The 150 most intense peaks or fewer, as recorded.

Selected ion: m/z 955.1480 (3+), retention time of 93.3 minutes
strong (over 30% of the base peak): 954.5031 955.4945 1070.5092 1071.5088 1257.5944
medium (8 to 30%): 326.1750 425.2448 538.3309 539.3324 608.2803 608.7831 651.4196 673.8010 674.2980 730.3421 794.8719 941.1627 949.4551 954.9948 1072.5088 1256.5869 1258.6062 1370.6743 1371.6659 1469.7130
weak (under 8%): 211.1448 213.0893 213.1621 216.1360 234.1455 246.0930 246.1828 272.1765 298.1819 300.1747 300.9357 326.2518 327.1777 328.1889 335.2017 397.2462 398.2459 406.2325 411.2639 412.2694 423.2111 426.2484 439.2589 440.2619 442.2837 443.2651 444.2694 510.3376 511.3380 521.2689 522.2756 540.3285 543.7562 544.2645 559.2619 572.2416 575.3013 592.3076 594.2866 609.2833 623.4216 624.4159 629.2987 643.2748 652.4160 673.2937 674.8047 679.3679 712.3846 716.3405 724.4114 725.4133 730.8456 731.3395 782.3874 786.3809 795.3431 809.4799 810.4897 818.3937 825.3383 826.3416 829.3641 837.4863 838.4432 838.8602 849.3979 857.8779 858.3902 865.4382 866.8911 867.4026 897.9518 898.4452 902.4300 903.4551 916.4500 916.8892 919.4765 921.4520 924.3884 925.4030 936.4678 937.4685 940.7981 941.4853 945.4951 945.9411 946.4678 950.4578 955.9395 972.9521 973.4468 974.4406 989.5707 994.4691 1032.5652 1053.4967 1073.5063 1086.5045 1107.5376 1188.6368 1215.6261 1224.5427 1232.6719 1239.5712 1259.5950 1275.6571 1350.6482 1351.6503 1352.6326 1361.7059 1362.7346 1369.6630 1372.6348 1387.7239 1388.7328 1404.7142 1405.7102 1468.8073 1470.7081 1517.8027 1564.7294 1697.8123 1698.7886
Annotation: 216.14 = y2-H2O, 234.15 = y2, 335.20 = y3, 406.23 = y4, 521.27 = y5, 522.28 = y5 isotope, 543.76 = b9^2+, 608.28 = b10^2+, 608.78 = b10^2+ isotope, 609.28 = b10^2+ 2nd isotope, 673.29 = b6, 673.80 = b11^2+, 674.30 = b11^2+ isotope, 674.80 = b11^2+ 2nd isotope, 730.34 = b12^2+, 730.85 = b12^2+ isotope, 786.38 = b7, 794.87 = b13^2+, 829.36 = b14-H2O^2+, 857.88 = b15-H2O^2+, 858.39 = b15-NH3^2+, 866.89 = b15^2+, 919.48 = y8, 921.45 = a8, 949.46 = b8, 950.46 = b8 isotope, 972.95 = b17^2+, 973.45 = b17^2+ isotope, 1032.57 = y9, 1086.50 = b9, 1188.64 = y11, 1256.59 = b22-NH3^2+, 1350.65 = b24-NH3^2+, 1387.72 = y13-NH3, 1388.73 = y13-NH3 isotope, 1404.71 = y13, 1405.71 = y13 isotope, 1517.80 = y14
Best hit: TREGNDLYHEMIESGVINLK[Carbamyl]DATSK - low; or TREGNDLYHEMIESGVINLKDATSK[Carbamyl] - very low
The peaks do not settle the modification site.

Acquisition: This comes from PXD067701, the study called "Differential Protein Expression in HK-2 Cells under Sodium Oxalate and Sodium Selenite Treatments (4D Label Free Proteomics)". The biological source of the sample is Homo sapiens. The sample: strain: HK-2; material: cells. Digestion: trypsin. Instrument: Q Exactive (fragmentation by HCD).